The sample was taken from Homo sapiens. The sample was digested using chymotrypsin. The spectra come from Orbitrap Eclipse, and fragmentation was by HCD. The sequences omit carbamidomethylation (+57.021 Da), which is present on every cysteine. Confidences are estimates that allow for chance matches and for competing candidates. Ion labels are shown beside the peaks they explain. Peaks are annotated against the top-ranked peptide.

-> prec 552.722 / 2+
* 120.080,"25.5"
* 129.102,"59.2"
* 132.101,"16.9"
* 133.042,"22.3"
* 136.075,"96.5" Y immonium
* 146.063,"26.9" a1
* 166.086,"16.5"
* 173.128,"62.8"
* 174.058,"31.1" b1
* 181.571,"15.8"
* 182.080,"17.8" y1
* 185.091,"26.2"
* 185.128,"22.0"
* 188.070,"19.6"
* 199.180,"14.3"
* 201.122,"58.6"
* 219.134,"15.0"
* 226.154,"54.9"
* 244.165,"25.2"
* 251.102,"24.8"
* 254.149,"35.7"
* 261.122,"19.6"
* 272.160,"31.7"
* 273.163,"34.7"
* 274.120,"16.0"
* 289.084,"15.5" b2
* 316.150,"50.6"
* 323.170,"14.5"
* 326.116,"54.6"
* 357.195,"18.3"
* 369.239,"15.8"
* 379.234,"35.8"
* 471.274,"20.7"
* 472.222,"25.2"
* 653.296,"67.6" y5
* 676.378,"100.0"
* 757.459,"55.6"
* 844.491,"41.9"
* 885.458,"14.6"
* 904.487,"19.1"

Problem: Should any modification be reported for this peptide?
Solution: Yes. To report: acetylation on the N-terminus.

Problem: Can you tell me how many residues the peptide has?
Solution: The peptide is 8 residues long.

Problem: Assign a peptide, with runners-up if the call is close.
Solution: (ac)-MDYPKMDY
Certainty: high

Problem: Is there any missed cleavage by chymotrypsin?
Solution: None present.

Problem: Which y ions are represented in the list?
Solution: y1 and y5.

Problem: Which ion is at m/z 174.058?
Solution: The peak at m/z 174.058 belongs to b1, i.e. the first residue (M), charge 1+.